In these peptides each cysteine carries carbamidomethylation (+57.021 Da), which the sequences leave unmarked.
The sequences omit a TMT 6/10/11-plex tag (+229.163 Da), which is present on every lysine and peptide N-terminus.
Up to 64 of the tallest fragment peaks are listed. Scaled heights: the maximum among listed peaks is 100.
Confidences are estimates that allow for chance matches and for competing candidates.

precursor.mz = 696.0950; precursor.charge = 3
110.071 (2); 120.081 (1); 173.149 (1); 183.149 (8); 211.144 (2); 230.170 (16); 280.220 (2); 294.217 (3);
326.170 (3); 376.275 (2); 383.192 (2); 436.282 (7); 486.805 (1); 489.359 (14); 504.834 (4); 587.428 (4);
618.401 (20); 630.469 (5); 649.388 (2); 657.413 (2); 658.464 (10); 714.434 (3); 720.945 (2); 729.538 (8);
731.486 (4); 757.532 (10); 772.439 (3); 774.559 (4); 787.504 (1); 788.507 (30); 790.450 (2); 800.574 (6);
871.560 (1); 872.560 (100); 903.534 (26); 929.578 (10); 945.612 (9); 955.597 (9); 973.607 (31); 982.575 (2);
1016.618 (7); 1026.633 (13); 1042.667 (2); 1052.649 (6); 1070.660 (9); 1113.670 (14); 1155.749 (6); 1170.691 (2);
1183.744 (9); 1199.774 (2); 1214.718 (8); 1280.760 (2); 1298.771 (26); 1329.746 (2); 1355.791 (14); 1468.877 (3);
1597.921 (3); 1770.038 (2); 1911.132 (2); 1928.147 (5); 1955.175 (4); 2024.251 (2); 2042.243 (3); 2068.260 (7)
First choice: KAVDTPIDGIEKL
Conf.: high
Other candidates: none close
Mods: only the fixed ones
Formula: C86[13C]12H167N18[15N]3O27
Theoretical neutral mass: 2085.2654 Da
Precursor error: -1.1 ppm
Order not shown by the fragments: none
Peak identities:
- b4, 872.56
- b5, 973.61
- y5, 788.51
- y6, 903.53
- b8, 1298.77
- y3, 618.40
- intact tag, 230.17
- b9, 1355.79
- y2, 489.36
- y8, 1113.67
- b3, 757.53
- b2, 658.46
- b6, 1070.66
- a5, 945.61
- b7, 1183.74
- b5-18, 955.60
- y9, 1214.72
- a3, 729.54
- int. PI-28, 183.15
- y7, 1016.62
- b6-18, 1052.65
- a7, 1155.75
- a2, 630.47
- y4, 731.49
- b12, 1955.18
- b1, 587.43
- int. PID, 326.17
- b11, 1597.92
- b10, 1468.88
- b1^2, 294.22
- y10, 1329.75
- int. PIDG, 383.19
- int. GIEK, 657.41
- a6, 1042.67
- int. PI, 211.14
- b8-18, 1280.76

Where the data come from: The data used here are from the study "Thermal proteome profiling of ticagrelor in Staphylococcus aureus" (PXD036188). The origin of the sample is Staphylococcus aureus. Sample conditions: tmt mix: ticagrelor doses and temperatures (2D thermal proteome profiling). The protease here was trypsin. Data acquired on Q Exactive.